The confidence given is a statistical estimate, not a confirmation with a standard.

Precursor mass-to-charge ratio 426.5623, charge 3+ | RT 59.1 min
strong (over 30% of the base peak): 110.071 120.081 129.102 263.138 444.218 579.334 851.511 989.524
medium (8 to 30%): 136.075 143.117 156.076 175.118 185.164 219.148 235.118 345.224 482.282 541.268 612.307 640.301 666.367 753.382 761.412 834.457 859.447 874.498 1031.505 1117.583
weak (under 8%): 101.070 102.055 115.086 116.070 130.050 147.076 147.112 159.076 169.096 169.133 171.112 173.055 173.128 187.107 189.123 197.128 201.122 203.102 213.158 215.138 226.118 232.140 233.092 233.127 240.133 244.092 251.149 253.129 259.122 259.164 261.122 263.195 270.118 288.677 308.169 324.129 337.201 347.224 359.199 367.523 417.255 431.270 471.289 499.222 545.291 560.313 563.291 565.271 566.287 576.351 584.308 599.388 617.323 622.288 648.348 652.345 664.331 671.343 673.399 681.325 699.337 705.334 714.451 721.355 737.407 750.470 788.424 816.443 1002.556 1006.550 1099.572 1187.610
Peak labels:
175.118: y1 +R
232.140: y2 +G
345.224: y3 +I
482.282: y4 +H
579.334: y5 +P
666.367: y6 +S
737.407: y7 +A
834.457: y8 +P
444.218: b4
541.268: b5 +P
612.307: b6 +A
699.337: b7 +S
816.443: y8-H2O
681.325: b7-H2O
671.343: a7
308.169: HIG internal
110.071: imm(H)
Top candidate: RATDPASPHIGR
Confidence in the match: 99%
Molecular formula: C53H88N20O17 | Share of listed intensity explained: 24% | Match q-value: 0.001

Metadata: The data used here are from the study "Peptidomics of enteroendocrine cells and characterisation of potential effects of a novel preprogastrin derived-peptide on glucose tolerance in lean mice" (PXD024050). The sample was obtained from Mus musculus. No protease was used to prepare these peptides. Acquisition instrument: Q Exactive.